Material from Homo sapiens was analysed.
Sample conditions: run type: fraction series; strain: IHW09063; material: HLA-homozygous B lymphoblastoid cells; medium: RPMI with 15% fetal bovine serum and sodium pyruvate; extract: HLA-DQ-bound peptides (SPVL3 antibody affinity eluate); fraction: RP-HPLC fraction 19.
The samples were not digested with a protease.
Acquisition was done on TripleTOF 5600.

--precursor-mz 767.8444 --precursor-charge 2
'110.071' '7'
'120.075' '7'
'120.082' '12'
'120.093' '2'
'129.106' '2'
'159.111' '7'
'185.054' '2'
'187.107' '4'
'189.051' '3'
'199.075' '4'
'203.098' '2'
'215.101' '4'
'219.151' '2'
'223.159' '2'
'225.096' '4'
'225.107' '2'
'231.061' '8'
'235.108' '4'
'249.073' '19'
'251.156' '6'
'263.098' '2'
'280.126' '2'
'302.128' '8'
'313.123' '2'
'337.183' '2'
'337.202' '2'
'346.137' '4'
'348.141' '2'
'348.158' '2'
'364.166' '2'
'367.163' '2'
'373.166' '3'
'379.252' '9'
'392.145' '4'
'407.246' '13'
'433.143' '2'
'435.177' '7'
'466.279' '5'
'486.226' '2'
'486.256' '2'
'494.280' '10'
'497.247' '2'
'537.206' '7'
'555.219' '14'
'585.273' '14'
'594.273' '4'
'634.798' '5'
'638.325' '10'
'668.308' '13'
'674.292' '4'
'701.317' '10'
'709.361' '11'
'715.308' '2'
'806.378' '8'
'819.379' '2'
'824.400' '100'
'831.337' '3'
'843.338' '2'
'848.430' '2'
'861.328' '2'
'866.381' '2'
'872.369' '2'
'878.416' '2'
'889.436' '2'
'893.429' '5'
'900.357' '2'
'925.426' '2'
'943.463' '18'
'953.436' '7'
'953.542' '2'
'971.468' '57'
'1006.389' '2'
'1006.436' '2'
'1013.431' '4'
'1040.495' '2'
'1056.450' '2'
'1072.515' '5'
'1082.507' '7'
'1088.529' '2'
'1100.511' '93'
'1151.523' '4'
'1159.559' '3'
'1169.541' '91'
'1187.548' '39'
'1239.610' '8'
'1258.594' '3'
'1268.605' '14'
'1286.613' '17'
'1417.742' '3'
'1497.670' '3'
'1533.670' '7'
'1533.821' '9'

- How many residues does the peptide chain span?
  A total of 15 residues.

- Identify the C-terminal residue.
  Aspartate, i.e. D.

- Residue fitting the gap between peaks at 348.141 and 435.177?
  gap=87.036; residue=serine (S); residue mass=87.032

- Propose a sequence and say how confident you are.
  GVLHSGSADFESVDD
Chance of being right: 0.99
Competing matches: none in contention

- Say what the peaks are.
  immonium H at 110.07, immonium F at 120.08, a2 at 129.11, internal SV-CO at 159.11, internal SV at 187.11, internal VD at 215.10, internal LH-CO at 223.16, internal HS at 225.10, y2-H2O at 231.06, y2 at 249.07, internal LH at 251.16, y3 at 348.14, a4 at 379.25, internal DFE at 392.15, b4 at 407.25, y4 at 435.18, a5 at 466.28, b10²⁺ at 486.23, b5 at 494.28, b12-H2O²⁺ at 585.27, b12²⁺ at 594.27, b13-H2O²⁺ at 634.80, b7 at 638.33, b14²⁺ at 701.32, b8 at 709.36, b9-H2O at 806.38, b9 at 824.40, a10 at 943.46, b10-H2O at 953.44, b10 at 971.47, a11 at 1072.52, b11-H2O at 1082.51, b11 at 1100.51, a12 at 1159.56, b12-H2O at 1169.54, b12 at 1187.55, b13-H2O at 1268.61, b13 at 1286.61

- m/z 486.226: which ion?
  The annotation at m/z 486.226 is b10²⁺, which stands for the first 10 residues (GVLHSGSADF), charge 2+.

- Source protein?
  ATP-binding cassette sub-family F member 3 (ABCF3, Q9NUQ8), residues 25 to 39.

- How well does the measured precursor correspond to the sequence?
  +10.4 ppm, based on a calculated m/z of 767.8364.

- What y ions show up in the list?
  y2, y3 and y4.